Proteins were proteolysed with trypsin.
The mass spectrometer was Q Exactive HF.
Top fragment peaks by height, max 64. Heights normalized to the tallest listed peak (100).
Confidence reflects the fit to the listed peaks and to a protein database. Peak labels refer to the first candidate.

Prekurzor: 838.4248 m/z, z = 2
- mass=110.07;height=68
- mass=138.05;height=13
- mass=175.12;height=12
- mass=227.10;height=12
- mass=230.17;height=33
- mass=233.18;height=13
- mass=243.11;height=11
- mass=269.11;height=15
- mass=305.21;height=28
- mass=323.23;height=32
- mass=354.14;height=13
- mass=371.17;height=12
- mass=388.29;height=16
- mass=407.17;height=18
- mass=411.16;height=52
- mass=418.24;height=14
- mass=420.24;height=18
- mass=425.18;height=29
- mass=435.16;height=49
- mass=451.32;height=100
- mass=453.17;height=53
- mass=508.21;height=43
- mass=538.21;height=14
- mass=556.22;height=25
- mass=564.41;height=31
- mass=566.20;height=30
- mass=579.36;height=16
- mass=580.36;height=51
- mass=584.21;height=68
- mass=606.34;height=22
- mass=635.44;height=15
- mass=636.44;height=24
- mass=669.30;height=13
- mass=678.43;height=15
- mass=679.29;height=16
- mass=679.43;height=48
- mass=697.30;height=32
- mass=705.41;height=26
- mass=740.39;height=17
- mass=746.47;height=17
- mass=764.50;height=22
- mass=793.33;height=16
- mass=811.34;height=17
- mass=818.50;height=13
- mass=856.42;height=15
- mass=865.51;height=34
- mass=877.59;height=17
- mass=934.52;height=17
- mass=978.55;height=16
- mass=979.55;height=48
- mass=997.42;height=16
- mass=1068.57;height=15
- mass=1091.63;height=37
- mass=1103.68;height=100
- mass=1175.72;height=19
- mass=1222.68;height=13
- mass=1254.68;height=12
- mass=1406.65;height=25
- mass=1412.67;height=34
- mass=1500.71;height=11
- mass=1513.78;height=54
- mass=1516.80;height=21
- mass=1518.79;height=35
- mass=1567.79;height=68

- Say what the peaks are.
  y(1) at 451.32; y(2) at 580.36; y(3) at 679.43; y(4) at 865.51; y(5) at 979.55; b(4) at 453.17; b(5) at 584.21; b(6) at 697.30; b(7) at 811.34; b(8) at 997.42; b(4)-H2O at 435.16; b(5)-H2O at 566.20; b(6)-H2O at 679.29; b(7)-H2O at 793.33; a(4) at 425.18; a(5) at 556.22; a(6) at 669.30; imm H at 110.07; tag ion at 305.21

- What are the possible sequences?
  1. EGEHMINWVEK[+304.2071] (0.99)

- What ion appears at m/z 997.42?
  The signal at m/z 997.42 is annotated b(8): the first 8 residues (EGEHMINW), charge 1+.

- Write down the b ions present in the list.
  b4, b5, b6, b7 and b8.

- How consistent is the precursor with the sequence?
  The deviation from the calculated m/z of 838.4253 is -0.6 ppm.